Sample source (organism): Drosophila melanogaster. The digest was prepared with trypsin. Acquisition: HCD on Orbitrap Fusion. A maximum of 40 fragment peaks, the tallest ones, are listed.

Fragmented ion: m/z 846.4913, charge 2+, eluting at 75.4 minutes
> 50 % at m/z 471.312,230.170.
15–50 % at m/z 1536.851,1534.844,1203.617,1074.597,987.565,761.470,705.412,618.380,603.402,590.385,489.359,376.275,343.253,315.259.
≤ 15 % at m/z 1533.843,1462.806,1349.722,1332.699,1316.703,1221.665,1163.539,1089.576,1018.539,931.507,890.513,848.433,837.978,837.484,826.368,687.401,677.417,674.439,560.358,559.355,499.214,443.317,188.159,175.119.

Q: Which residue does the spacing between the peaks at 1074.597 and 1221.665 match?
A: Gap: 147.068 | Match: phenylalanine (F) | Residue mass: 147.068

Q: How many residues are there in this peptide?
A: The peptide is 11 residues long.

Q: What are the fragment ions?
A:
y1 +K[+229.1629]	376.275
y2 +I	489.359
y3 +N	603.402
y4 +A	674.439
y5 +S	761.470
y6 +E	890.513
y7 +P	987.565
y8 +S	1074.597
y9 +F	1221.665
y10 +Q	1349.722
b1 +[+229.1629]-L	343.253
b2 +Q	471.312
b3 +F	618.380
b4 +S	705.412
b6 +PE	931.507
b7 +S	1018.539
b8 +A	1089.576
b9 +N	1203.617
b10 +I	1316.703
y10-17	1332.699
b4-18	687.401
a1	315.259
a2	443.317
a3	590.385
a4	677.417
precursor-18^2	837.484
precursor-17^2	837.978
internal-PESAN	499.214
whole tag	230.170

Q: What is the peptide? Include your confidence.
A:
#1 [+229.1629]-LQFSPESANIK[+229.1629]	near certain